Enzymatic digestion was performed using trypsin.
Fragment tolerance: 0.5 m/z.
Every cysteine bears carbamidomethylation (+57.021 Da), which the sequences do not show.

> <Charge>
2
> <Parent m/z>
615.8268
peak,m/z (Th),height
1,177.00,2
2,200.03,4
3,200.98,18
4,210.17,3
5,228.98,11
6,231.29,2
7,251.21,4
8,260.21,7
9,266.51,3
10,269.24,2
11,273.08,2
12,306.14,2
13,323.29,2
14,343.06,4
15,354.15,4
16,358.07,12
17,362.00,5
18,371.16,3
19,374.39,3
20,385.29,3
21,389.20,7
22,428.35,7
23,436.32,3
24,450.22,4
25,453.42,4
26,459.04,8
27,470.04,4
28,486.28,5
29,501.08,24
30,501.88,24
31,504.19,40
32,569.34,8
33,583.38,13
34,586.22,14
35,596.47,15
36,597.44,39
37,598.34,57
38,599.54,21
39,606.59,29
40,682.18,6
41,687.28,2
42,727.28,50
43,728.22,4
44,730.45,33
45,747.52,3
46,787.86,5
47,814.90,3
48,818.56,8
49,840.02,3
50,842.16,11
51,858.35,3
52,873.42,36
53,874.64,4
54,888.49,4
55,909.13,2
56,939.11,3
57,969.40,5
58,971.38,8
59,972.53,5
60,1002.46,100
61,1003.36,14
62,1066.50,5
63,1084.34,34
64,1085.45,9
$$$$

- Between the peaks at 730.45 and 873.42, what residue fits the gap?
  gap=142.97; residue=glutamate (E) with methylation; residue mass=143.06

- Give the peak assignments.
  * 260.21 = y2 +LK
* 389.20 = y3 +E
* 504.19 = y4 +D
* 730.45 = y6 +II
* 873.42 = y7 +E[Methyl]
* 1002.46 = y8 +E
* 501.88 = y8²⁺
* 228.98 = b2 +DI
* 358.07 = b3 +E
* 501.08 = b4 +E[Methyl]
* 727.28 = b6 +II
* 971.38 = b8 +DE
* 1084.34 = b9 +L
* 371.16 = y3-H2O
* 1066.50 = b9-H2O
* 200.98 = a2
* 586.22 = a5
* 606.59 = prec-H2O²⁺
* 728.22 = b6 M+1
* 972.53 = b8 M+1
* 1003.36 = y8 M+1
* 1085.45 = b9 M+1

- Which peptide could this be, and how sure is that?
  DIEE[Methyl]IIDELK, fairly confident